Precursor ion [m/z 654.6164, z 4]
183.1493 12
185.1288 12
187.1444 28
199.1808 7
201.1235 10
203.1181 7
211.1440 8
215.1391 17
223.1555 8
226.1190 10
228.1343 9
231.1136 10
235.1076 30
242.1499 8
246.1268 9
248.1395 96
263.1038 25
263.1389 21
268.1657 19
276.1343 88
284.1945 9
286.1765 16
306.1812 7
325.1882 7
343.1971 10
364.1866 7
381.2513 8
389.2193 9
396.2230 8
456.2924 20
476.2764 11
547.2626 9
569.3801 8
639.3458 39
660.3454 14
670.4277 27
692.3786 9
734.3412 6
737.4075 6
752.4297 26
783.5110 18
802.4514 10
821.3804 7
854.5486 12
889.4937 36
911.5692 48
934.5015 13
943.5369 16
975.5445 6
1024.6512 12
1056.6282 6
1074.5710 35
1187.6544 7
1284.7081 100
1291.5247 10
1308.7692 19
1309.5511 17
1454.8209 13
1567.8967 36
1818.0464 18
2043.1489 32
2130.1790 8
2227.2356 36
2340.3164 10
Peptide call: [+57.0215]-FALPSPQHILGLPIGQHIYLSTR 0.70
Fragment assignments: 1284.7081 y11 | 248.1395 a2 | 276.1343 b2 | 639.3458 y5 | 889.4937 y7 | 1567.8967 y14 | 2227.2356 y20 | 1074.5710 y9 | 2043.1489 y18 | 752.4297 y6 | 268.1657 internal GLP | 1818.0464 y16 | 660.3454 internal PSPQHI | 1454.8209 y13 | 185.1288 internal AL | 183.1493 internal LP-CO | 201.1235 internal LS | 226.1190 internal PQ | 547.2626 internal PSPQH | 389.2193 b3 | 284.1945 internal ILG | 381.2513 internal LGLP | 396.2230 internal PIGQ | 2130.1790 y19 | 211.1440 internal LP | 1187.6544 y10 | 364.1866 internal YLS

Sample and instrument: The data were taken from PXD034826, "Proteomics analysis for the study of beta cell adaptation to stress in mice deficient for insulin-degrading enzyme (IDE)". The sample is from Mus musculus. Recorded for this sample: strain: NOD; material: pancreatic islets. The proteins had been digested by trypsin. The experiment used timsTOF as its mass spectrometer. Note that fragments of known charge are reported as if singly charged.